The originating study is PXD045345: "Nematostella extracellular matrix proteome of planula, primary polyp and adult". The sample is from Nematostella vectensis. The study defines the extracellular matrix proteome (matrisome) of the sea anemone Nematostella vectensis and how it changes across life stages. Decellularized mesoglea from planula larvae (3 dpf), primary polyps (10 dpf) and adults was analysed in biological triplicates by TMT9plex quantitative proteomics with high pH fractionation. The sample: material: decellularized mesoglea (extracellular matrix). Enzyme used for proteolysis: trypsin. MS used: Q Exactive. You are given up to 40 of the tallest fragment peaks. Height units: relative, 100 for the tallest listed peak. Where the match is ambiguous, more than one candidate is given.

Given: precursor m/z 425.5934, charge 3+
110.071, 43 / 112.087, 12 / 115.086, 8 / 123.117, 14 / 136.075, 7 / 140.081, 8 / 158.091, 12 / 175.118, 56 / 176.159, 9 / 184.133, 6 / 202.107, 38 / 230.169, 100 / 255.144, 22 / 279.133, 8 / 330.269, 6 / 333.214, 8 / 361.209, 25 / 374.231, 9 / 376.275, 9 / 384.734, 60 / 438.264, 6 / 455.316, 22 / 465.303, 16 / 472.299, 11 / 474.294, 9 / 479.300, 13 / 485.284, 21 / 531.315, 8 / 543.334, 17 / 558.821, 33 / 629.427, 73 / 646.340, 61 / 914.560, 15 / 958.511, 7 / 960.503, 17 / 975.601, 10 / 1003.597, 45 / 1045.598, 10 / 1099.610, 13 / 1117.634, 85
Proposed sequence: [TMT6plex]-MIGN[Deamidated]K[TMT6plex]PR, 99%
Calculated monoisotopic mass: 1273.7582 Da
Precursor error: +0.1 ppm
Bonds covered: 6 of 6
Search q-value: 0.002
From protein: Kazal-like domain-containing protein (NEMVEDRAFT_v1g205537, A7S1Y8)
Protein positions: 344-350
Measured neutral mass: 1273.758 Da
Residues the ladder does not order: none
Fragment annotation: cleaved tag at 230.169; y3 at 629.427; b4 at 646.340; y1 at 175.118; b5 at 1003.597; b1 at 361.209; y2-NH3 at 255.144; y6 at 914.560; y1-NH3 at 158.091; immonium R-NH3 at 112.087; a5 at 975.601; b2 at 474.294; b3 at 531.315; a1 at 333.214